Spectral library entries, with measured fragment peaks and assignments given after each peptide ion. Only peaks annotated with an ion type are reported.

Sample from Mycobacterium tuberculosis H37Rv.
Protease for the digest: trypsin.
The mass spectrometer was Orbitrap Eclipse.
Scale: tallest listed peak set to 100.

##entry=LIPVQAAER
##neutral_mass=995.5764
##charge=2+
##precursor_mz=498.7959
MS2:
157.1087;2.4 y1-H2O
169.1328;46.2 int. PV-CO
175.1183;18.0 y1
197.1276;18.0 int. PV
199.1797;43.7 a2
227.1752;4.4 b2
228.1353;3.1 int. VQ
278.6446;3.2 y5-H2O(2+)
325.1863;11.6 int. PVQ
375.2007;6.7 y3
377.2002;2.8 y7-NH3(2+)
385.7114;49.0 y7(2+)
446.2352;19.6 y4
556.2860;7.3 y5-H2O
557.2709;13.3 y5-NH3
574.2947;74.0 y5
673.3624;29.3 y6
753.3915;4.4 y7-NH3
770.4158;100.0 y7
//
Probability correct: 99%